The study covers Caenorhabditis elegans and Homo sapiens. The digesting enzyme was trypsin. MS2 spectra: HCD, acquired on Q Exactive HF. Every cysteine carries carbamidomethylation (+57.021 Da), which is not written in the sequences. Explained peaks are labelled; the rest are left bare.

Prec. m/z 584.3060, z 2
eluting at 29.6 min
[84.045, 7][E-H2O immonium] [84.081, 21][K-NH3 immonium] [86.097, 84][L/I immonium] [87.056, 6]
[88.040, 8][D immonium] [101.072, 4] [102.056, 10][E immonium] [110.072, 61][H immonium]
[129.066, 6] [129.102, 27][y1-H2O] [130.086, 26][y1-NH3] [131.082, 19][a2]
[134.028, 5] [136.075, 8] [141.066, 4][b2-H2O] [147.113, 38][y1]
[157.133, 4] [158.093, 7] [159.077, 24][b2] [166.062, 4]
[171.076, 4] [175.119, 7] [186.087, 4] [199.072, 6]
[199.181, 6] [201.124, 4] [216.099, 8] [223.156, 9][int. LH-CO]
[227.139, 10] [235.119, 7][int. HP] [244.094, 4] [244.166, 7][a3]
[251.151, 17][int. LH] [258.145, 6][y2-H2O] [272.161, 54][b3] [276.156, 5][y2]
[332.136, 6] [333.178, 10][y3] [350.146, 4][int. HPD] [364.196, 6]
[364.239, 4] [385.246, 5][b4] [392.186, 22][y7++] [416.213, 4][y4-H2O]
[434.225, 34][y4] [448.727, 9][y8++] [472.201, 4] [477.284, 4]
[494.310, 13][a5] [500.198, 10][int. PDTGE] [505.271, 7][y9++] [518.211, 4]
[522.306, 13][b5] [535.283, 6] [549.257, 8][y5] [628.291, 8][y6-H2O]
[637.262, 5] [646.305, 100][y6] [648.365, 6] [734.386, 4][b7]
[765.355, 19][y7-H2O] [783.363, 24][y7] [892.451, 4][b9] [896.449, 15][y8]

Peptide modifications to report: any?
No modification to report.

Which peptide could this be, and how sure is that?
SAILHPDTGEK - very strong, 99%

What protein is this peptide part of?
Sideroflexin-5 (sfxn-5, Q5FC79, Caenorhabditis elegans), residues 82 to 92.

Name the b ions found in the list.
b2, b3, b4, b5, b7 and b9.

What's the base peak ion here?
Ion y6 is the peak at m/z 646.305: the last 6 residues (PDTGEK), charge 1+.